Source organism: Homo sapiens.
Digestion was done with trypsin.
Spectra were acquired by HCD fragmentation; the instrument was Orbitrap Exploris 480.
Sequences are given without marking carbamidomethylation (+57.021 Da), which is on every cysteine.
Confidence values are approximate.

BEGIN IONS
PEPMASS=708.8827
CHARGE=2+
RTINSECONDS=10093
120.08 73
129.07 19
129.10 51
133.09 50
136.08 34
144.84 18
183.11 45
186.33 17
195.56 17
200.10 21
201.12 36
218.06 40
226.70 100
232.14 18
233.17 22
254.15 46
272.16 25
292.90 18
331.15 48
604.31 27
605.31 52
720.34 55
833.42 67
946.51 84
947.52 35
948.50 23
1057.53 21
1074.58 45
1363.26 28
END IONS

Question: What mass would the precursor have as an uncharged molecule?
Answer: The expression (m/z − 1.00728) × 2 evaluates to 1415.751 Da.

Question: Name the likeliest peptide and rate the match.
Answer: ISAAQLLDELMGR (confidence 99%)

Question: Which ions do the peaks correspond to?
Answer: y2 = 232.14 | y5 = 605.31 | y6 = 720.34 | y7 = 833.42 | y8 = 946.51 | y9 = 1074.58 | b2 = 201.12 | b3 = 272.16 | y9-NH3 = 1057.53 | b2-H2O = 183.11 | b3-H2O = 254.15 | int(AQ) = 200.10